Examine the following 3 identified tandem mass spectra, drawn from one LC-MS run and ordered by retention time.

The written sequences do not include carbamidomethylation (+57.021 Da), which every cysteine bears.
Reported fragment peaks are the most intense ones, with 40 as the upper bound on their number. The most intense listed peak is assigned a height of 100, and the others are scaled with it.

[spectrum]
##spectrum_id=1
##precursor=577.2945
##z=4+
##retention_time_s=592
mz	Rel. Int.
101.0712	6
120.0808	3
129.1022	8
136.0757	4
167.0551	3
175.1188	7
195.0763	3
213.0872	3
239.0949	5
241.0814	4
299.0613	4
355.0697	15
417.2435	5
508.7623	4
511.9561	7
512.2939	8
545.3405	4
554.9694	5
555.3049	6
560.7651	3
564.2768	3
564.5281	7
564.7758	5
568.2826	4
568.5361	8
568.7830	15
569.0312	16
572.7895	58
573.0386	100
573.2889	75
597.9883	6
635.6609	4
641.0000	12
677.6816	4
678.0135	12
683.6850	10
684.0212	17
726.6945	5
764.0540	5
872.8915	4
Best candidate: QEQEEEGRKRYEAQKLER
Match confidence: 0.99
Mods: none | Bonds covered: 9 of 17 | Species: Homo sapiens
Fragment assignments:
m/z 175.1188: y(1)
m/z 417.2435: y(3)
m/z 545.3405: y(4)
m/z 511.9561: y(12)+++
m/z 554.9694: y(13)+++
m/z 597.9883: y(14)+++
m/z 641.0000: y(15)+++
m/z 683.6850: y(16)+++
m/z 726.6945: y(17)+++
m/z 241.0814: b(2)-NH3
m/z 872.8915: b(14)-NH3++
m/z 101.0712: a(1)
m/z 572.7895: parent-H2O++++
m/z 573.0386: parent-NH3++++
m/z 136.0757: immonium Y
m/z 512.2939: y(12)+++ iso1
m/z 555.3049: y(13)+++ iso1
m/z 573.2889: parent-NH3++++ iso1
m/z 684.0212: y(16)+++ iso1

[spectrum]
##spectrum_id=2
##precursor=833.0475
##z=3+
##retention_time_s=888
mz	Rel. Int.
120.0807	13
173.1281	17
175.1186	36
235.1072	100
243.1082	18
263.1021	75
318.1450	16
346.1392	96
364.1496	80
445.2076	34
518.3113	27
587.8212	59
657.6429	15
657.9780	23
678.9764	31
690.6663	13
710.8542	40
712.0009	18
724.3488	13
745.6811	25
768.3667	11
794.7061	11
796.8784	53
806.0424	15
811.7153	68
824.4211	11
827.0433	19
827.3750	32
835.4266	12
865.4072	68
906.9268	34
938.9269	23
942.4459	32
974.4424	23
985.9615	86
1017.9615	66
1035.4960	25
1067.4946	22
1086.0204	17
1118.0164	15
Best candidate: DFTVSAM(+15.99)HGDMDQKERDVIMR
Match confidence: 0.99
Mods: oxidation on M7 | Bonds covered: 13 of 20 | Species: Homo sapiens
Fragment assignments:
m/z 175.1186: y(1)
m/z 518.3113: y(4)
m/z 587.8212: y(9)++
m/z 710.8542: y(11)++
m/z 768.3667: y(12)++
m/z 796.8784: y(13)++
m/z 865.4072: y(14)++
m/z 938.9269: y(15)++
m/z 974.4424: y(16)++
m/z 1017.9615: y(17)++
m/z 1067.4946: y(18)++
m/z 712.0009: y(18)+++
m/z 1118.0164: y(19)++
m/z 745.6811: y(19)+++
m/z 794.7061: y(20)+++
m/z 263.1021: b(2)
m/z 364.1496: b(3)
m/z 906.9268: y(15)-CH4SO++
m/z 942.4459: y(16)-CH4SO++
m/z 985.9615: y(17)-CH4SO++
m/z 1035.4960: y(18)-CH4SO++
m/z 1086.0204: y(19)-CH4SO++
m/z 346.1392: b(3)-H2O
m/z 445.2076: b(4)-H2O
m/z 235.1072: a(2)
m/z 811.7153: parent-CH4SO+++
m/z 827.0433: parent-H2O+++
m/z 827.3750: parent-NH3+++
m/z 120.0807: immonium F

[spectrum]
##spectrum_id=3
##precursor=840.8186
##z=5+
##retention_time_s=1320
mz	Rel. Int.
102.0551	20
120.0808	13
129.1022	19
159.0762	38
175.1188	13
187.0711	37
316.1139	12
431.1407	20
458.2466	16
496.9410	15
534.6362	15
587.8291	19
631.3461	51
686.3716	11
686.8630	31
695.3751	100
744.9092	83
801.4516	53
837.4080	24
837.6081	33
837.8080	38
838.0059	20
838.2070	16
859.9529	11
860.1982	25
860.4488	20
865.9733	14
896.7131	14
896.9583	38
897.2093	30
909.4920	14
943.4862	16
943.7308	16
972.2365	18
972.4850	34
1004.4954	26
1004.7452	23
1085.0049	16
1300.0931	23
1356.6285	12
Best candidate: DAEDWFFSKTEELNREVATNSELVQSGKSEISELRR
Match confidence: 0.90
Mods: none | Bonds covered: 11 of 35 | Species: Homo sapiens
Fragment assignments:
m/z 175.1188: y(1)
m/z 587.8291: y(10)++
m/z 631.3461: y(11)++
m/z 695.3751: y(12)++
m/z 744.9092: y(13)++
m/z 496.9410: y(13)+++
m/z 801.4516: y(14)++
m/z 534.6362: y(14)+++
m/z 865.9733: y(15)++
m/z 909.4920: y(16)++
m/z 187.0711: b(2)
m/z 316.1139: b(3)
m/z 431.1407: b(4)
m/z 1300.0931: b(22)++
m/z 1356.6285: b(23)++
m/z 686.3716: y(12)-H2O++
m/z 686.8630: y(12)-NH3++
m/z 159.0762: a(2)
m/z 837.4080: parent-NH3^5
m/z 102.0551: immonium E
m/z 120.0808: immonium F
m/z 837.6081: parent-NH3^5 iso1
m/z 837.8080: parent-NH3^5 iso2
m/z 838.0059: parent-NH3^5 iso3

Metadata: The analysed material came from Homo sapiens. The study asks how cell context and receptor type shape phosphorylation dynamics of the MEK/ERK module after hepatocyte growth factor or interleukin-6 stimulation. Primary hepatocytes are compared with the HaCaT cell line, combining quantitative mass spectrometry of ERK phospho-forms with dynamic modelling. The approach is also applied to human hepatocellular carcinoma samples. Cleaved with trypsin. Fragmentation by HCD.